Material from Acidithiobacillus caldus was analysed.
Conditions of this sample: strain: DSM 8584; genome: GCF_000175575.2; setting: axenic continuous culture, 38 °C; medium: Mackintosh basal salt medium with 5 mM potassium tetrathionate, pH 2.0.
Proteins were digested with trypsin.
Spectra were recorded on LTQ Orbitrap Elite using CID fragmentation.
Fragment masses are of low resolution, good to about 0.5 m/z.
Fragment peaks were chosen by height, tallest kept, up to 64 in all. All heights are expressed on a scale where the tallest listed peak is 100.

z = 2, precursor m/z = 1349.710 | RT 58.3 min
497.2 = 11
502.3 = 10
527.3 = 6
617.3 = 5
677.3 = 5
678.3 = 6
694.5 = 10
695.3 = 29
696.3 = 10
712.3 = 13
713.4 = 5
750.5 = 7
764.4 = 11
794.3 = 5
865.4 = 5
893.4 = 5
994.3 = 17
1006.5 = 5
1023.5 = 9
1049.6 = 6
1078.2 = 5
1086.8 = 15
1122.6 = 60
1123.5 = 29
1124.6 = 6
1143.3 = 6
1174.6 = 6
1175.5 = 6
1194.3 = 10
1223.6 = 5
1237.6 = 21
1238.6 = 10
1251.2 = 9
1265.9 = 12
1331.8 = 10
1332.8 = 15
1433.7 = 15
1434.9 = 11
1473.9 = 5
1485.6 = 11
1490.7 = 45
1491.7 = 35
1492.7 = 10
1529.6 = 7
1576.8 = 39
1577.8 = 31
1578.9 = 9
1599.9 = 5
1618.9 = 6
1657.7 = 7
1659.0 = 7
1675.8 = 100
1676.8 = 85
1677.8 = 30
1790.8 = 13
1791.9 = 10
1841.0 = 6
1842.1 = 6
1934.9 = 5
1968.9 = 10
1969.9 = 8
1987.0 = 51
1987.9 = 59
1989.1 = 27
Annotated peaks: 502.3 is y4, 617.3 is y5 +D, 764.4 is y6 +F, 893.4 is y7 +E, 1122.6 is y9 +TQ, 1237.6 is y10 +D, 1433.7 is y12 +PV, 1490.7 is y13 +G, 1618.9 is y14 +K, 1675.8 is y15 +G, 1790.8 is y16 +D, 1987.0 is y18 +PV, 994.3 is y18^2, 1086.8 is y20^2 +GQ, 1143.3 is y21^2 +L, 527.3 is b5, 712.3 is b7 +GQ, 1023.5 is b10 +PVD, 1576.8 is b16, 1934.9 is b19 +TQE, 1657.7 is y15-18, 1968.9 is y18-18, 694.5 is b7-18, 695.3 is b7-17, 1006.5 is b10-17, 696.3 is b7-17 M+1, 713.4 is b7 M+1, 1123.5 is y9 M+1, 1238.6 is y10 M+1, 1434.9 is y12 M+1, 1491.7 is y13 M+1, 1577.8 is b16 M+1, 1676.8 is y15 M+1, 1791.9 is y16 M+1, 1987.9 is y18 M+1
Call: VVNTLGQPVDGKGPVDTQEFDILEK
P(correct): 99%
Chemical formula: C119H192N30O41
Explained intensity: 76%
From protein: ATP synthase subunit alpha (atpA, A0A1E7YX58)
Taxon: Acidithiobacillus caldus
Residues whose order the peaks leave open: V1-T4, G6-Q7, P8-V9, P14-V15, T17-Q18, I22-K25